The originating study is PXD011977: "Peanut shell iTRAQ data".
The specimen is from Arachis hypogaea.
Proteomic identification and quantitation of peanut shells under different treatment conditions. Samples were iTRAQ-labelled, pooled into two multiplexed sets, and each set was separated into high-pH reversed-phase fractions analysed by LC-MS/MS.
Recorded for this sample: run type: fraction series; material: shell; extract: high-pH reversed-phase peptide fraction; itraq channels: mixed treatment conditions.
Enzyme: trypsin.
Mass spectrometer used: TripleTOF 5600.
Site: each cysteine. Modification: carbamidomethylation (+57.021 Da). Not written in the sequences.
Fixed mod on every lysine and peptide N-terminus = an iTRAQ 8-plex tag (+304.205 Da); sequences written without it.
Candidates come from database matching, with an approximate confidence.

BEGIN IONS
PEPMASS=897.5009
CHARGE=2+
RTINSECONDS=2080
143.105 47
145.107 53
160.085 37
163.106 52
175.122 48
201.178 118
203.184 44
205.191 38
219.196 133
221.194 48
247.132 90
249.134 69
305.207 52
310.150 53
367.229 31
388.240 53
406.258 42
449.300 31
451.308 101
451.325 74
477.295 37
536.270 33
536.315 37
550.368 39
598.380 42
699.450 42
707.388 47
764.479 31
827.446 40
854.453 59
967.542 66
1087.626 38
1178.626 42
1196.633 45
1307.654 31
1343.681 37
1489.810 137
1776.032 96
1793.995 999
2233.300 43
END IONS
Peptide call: TATEFLQTFK (prob. 99%)
Elemental formula: C69[13C]14H132N18[15N]2O23
Intensity explained: 17%
Bond coverage: 7 of 9
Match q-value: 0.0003
Precursor neutral mass: 1792.987 Da
Fragment assignments: y1 = 451.33, y2 = 598.38, y6 = 1087.63, b1 = 406.26, b2 = 477.30, b4 = 707.39, b5 = 854.45, b6 = 967.54, b8 = 1196.63, b8-H2O = 1178.63, a2 = 449.30